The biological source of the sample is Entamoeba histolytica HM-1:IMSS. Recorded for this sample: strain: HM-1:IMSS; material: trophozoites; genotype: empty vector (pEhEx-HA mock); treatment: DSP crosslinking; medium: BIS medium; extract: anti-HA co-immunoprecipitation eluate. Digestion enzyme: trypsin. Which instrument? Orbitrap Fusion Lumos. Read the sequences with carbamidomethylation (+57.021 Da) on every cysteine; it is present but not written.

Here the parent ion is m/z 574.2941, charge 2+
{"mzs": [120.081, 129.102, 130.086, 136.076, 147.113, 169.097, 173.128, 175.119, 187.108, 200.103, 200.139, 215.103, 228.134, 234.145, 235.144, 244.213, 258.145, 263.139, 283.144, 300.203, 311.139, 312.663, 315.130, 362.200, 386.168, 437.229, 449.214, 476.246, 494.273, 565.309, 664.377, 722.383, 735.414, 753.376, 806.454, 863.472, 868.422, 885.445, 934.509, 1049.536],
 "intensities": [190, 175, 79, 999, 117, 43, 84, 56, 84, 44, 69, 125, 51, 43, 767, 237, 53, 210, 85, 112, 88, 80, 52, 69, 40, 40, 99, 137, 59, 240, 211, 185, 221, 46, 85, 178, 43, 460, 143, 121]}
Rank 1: YVYFVNSQK - confident
Modified residues: none
Calculated monoisotopic mass: 1146.5710 Da
Bonds covered: 5 of 8
From protein: Coronin (EHI_122800, C4M5M6)
Residues: 545-553
Measured neutral mass: 1146.574 Da
Residues whose order the peaks leave open: Y1-V2, F4-V5, S7-Q8
Ions assigned: 120.08 imm(F); 129.10 y1-H2O; 130.09 y1-NH3; 136.08 imm(Y); 147.11 y1; 235.14 a2; 258.15 y2-NH3; 263.14 b2; 283.14 internal YF-CO; 311.14 internal YF; 362.20 y3; 476.25 y4; 722.38 y6; 868.42 y7-NH3; 885.45 y7
Another precursor seems to contribute: VDAGAAVAYVGR (2+, m/z 574.81): 175.12 y1; 215.10 b2; 494.27 y4; 565.31 y5; 664.38 y6; 735.41 y7; 806.45 y8; 863.47 y9; 934.51 y10; 1049.54 y11